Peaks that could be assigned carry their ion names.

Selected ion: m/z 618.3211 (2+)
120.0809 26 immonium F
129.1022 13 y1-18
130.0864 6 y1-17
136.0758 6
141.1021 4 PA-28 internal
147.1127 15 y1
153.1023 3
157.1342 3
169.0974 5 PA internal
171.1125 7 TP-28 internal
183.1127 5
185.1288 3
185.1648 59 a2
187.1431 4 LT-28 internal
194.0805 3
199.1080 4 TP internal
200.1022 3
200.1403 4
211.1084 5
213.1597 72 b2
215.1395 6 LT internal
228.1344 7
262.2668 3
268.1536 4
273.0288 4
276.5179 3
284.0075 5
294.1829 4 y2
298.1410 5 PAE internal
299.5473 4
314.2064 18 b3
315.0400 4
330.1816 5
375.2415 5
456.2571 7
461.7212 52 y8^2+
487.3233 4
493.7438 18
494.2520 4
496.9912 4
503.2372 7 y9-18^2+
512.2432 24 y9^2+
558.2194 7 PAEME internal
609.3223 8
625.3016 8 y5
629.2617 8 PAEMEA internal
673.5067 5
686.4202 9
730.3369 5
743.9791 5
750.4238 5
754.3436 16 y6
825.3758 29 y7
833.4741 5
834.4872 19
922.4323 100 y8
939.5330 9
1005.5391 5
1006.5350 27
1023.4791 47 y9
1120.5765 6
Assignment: VLTPAEMEAFK
Confidence: 0.99
Formula: C56H90N12O17S
Theoretical neutral mass: 1234.6268 Da
Error: +0.7 ppm
Intensity explained: 71%
Protein: GTPase-activating protein and VPS9 domain-containing protein 1 (GAPVD1, Q14C86)
Protein positions: 878-888
Precursor neutral mass: 1234.628 Da

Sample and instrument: In terms of species, the sample is from Homo sapiens. Method used for fragmentation: HCD.